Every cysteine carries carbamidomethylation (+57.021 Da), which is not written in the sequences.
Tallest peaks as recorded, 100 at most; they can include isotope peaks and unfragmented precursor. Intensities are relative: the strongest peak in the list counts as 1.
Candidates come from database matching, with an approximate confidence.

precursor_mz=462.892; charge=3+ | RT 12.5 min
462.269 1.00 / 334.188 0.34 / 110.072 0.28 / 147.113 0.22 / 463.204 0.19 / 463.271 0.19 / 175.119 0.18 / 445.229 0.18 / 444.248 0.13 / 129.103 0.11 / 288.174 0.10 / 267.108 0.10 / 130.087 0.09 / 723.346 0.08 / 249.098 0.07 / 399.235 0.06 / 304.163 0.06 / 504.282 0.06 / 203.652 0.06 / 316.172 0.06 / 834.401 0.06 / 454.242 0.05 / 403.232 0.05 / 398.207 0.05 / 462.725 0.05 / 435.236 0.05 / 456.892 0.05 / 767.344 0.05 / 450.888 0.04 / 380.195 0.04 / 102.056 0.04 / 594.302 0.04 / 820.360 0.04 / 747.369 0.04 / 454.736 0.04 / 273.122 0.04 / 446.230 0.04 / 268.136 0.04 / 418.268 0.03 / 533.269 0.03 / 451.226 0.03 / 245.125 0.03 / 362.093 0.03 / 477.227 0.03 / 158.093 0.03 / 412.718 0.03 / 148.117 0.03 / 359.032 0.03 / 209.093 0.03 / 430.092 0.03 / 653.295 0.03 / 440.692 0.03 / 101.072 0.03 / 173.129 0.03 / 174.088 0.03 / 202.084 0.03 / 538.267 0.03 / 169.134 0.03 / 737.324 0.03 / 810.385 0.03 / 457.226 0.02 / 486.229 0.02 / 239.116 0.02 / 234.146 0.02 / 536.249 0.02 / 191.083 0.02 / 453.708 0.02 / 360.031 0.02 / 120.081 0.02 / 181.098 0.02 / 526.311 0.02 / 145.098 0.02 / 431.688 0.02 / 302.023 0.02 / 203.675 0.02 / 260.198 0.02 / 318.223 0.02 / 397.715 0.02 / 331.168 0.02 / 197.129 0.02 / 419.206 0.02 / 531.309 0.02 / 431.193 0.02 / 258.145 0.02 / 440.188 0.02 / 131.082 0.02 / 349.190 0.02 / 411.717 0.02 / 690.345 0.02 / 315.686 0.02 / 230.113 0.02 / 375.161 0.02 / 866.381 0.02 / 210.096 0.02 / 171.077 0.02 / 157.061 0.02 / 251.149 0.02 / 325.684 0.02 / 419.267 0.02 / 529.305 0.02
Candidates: {"QSSIHSGGETVER": "99%"}
Monoisotopic mass: 1385.6535 Da
Matched intensity: 20%
Cleavages seen: 8 of 12
Species: Homo sapiens
Neutral mass: 1385.654 Da
Residues whose order the peaks leave open: Q1-I4, G8-E9
Interpreted peaks: a1 = 101.072; E immonium = 102.056; H immonium = 110.072; y1-NH3 = 158.093; y1 = 175.119; internal SGG = 202.084; b5-H2O++ = 268.136; y2 = 304.163; b4-H2O = 398.207; y3 = 403.232; parent-H2O+++ = 456.892; parent-H2O+++ isotope = 457.226; y9-H2O++ = 477.227; y9++ = 486.229; y4 = 504.282; b5-NH3 = 536.249; y6 = 690.345; b8-NH3 = 737.324; y7 = 747.369; y8 = 834.401; b9-NH3 = 866.381

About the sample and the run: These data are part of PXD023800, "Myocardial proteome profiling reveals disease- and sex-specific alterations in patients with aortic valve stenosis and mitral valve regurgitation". This sample is of Homo sapiens origin. Experimental condition: run type: pooled QC; method: Q Exactive HF-X, label-free data-dependent acquisition, unfractionated. The sample was digested using trypsin. The data were collected using HCD fragmentation.